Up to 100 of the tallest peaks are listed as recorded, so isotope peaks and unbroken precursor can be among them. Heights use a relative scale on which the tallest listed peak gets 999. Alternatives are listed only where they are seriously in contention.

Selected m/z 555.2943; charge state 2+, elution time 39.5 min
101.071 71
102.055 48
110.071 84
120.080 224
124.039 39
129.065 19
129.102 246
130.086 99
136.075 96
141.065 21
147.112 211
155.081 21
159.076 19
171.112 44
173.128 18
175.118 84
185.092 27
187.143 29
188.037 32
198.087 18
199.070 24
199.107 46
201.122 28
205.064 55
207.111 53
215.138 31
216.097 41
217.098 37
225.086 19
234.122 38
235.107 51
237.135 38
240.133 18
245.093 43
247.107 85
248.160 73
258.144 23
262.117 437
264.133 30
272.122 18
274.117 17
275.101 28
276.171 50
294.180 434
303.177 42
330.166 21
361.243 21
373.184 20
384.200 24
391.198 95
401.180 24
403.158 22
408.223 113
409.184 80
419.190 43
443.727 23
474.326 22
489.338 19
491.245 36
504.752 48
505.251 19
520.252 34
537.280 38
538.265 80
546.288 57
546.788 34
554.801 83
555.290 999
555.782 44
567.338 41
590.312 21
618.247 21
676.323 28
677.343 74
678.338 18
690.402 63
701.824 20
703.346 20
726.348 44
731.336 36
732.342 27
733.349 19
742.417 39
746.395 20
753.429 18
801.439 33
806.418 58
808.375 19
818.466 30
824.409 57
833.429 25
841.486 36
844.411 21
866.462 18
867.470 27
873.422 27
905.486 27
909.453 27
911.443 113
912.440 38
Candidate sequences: {"QYQSELITK": "very strong"}
Chemical formula: C49H80N12O17 | Monoisotopic mass: 1108.5764 Da | Matched intensity: 37% | Protein: Bifunctional aspartokinase/homoserine dehydrogenase (VC_2684, Q9KNP7) | Protein positions: 73-81 | Taxon: Vibrio cholerae | Order not fixed by the main ion series: Q1-Y2, S4-E5
What each peak is: 101.07: a1; 102.06: immonium E; 129.10: y1-H2O; 130.09: y1-NH3; 136.08: immonium Y; 147.11: y1; 248.16: y2; 264.13: a2; 274.12: b2-H2O; 275.10: b2-NH3; 361.24: y3; 403.16: b3-NH3; 474.33: y4; 546.29: precursor-H2O++; 546.79: precursor-H2O++ iso1; 555.29: precursor++; 618.25: b5-H2O; 690.40: y6; 731.34: b6-H2O; 732.34: b6-H2O iso1; 733.35: b6-H2O iso2; 801.44: y7-NH3; 818.47: y7; 844.41: b7-H2O

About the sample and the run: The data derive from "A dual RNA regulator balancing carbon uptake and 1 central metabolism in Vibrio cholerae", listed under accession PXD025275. Taxonomy: Vibrio cholerae O1 biovar El Tor str. N16961. Experimental condition: material: cell lysate immunoprecipitate; genotype: wild type with SPA-tagged vcdP over-expression plasmid; treatment: anti-FLAG pull-down; medium: LB; time: mid-log phase. Digestion: trypsin. Instrument and fragmentation method: Q Exactive Plus, HCD.